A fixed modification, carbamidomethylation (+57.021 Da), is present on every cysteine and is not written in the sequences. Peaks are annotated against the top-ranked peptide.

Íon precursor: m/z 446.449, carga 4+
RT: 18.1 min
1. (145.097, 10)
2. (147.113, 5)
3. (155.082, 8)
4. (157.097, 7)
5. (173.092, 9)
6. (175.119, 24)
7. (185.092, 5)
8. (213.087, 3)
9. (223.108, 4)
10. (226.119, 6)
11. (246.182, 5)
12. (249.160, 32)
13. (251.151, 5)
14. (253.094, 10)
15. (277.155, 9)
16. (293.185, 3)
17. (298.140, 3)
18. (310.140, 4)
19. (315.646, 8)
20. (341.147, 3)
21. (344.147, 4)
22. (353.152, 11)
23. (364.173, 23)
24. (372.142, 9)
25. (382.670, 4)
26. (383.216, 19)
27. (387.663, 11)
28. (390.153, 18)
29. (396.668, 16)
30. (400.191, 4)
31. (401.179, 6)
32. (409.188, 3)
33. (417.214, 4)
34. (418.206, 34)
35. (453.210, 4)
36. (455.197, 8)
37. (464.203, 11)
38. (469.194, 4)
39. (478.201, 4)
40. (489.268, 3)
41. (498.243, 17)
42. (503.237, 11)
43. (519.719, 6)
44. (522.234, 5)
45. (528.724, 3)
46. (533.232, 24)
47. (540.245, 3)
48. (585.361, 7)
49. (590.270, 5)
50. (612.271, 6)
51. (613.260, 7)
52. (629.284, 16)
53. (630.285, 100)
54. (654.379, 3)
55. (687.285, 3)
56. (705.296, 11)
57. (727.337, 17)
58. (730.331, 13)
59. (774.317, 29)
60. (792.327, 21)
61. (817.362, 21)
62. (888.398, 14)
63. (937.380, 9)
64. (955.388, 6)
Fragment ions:
175.119: y(1)
185.092: internal PD-CO
213.087: internal PD
251.151: internal HL
253.094: b(2)
310.140: internal PPD
315.646: y(5)²⁺
341.147: internal PDQ
344.147: b(6)-H2O²⁺
353.152: b(6)²⁺
364.173: y(6)²⁺
372.142: b(3)-H2O
387.663: b(7)-H2O²⁺
390.153: b(3)
396.668: b(7)²⁺
400.191: y(3)-H2O
401.179: y(3)-NH3
418.206: y(3)
453.210: internal HLSD
469.194: b(8)-H2O²⁺
478.201: b(8)²⁺
503.237: b(4)
519.719: b(9)-H2O²⁺
528.724: b(9)²⁺
533.232: y(4)
590.270: b(5)
612.271: y(5)-H2O
613.260: y(5)-NH3
630.285: y(5)
687.285: b(6)-H2O
705.296: b(6)
727.337: y(6)
774.317: b(7)-H2O
792.327: b(7)
937.380: b(8)-H2O
955.388: b(8)
Best candidate: DHHLSDSYTPPDQDR - 0.99
Mods: none | Chemical formula: C74H107N23O29 | Backbone bonds with an ion: 12 of 14 | Protein match: Hyaluronan and proteoglycan link protein 1 (Hapln1, Q9QUP5) | Cleavage: one end was not made by the enzyme

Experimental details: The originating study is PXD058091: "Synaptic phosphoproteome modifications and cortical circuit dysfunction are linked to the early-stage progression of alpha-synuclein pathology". Species sampled: Mus musculus. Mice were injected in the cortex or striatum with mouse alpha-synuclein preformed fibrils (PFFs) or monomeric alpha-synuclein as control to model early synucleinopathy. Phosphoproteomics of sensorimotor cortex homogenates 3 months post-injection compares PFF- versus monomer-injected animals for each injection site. Sample details: strain: C57; material: sensorimotor cortex homogenate; treatment: alpha-synuclein preformed fibrils; time: 3 months post-injection; extract: phosphopeptide enrichment (PolyMAC). Digestion: trypsin. Instrument = Orbitrap Fusion Lumos; fragmentation = HCD.